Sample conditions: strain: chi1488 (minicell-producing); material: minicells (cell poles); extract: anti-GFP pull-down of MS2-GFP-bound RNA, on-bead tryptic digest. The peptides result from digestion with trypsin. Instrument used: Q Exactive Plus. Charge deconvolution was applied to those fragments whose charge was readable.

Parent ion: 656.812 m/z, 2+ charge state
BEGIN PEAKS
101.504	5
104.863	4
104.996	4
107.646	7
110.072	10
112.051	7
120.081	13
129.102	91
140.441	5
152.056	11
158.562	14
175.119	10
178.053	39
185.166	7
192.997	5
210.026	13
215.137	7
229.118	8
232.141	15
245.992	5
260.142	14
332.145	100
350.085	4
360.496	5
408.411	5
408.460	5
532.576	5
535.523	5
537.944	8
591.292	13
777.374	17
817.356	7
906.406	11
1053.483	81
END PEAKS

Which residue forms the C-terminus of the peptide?
R = arginine.

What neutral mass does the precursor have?
In daltons, 1311.609, from (m/z − 1.00728) × 2.

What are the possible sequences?
MKFELDTTDGR, 99%

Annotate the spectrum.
{"175.119": "y1", "232.141": "y2", "777.374": "y7", "906.406": "y8", "1053.483": "y9", "591.292": "y10(2+)", "260.142": "b2", "120.081": "immonium F"}

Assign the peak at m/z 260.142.
The annotation at m/z 260.142 is b2, which stands for the first 2 residues (MK), charge 1+.

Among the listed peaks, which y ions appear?
y1, y2, y7, y8, y9 and y10.

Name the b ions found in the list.
b2.

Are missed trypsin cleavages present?
The sequence shows 1: after K2.